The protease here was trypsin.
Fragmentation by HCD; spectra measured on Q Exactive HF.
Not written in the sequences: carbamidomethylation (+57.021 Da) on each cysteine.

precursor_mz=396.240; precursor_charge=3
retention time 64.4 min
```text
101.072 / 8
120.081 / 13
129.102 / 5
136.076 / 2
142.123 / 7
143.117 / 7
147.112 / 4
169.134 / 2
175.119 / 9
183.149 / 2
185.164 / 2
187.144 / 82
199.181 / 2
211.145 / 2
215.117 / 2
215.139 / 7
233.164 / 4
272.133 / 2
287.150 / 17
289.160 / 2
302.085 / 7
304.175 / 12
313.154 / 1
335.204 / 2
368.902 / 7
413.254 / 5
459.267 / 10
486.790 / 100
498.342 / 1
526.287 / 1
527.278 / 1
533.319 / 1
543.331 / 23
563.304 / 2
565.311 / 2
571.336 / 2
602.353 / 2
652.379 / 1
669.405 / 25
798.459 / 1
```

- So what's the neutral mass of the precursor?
  Computed: 1185.698 Da. Method: (m/z − 1.00728) × 3.

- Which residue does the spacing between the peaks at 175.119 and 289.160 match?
  It works out to 114.041, which fits asparagine (N) (residue mass 114.043).

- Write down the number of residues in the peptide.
  10 amino acid residues.

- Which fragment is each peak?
  175.119 [y1+ +R], 289.160 [y2+ +N], 459.267 [y4+ +GI], 669.405 [y6+ +PI], 335.204 [y6++], 413.254 [y7++ +R], 486.790 [y8++ +F], 543.331 [y9++ +L], 215.139 [b2+ +TL], 272.133 [y2-NH3+], 652.379 [y6-NH3+], 187.144 [a2+], 183.149 [internal PI-CO], 211.145 [internal PI], 304.175 [internal FR], 120.081 [imm. F]

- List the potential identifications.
  TLFRPIGINR
How sure: secure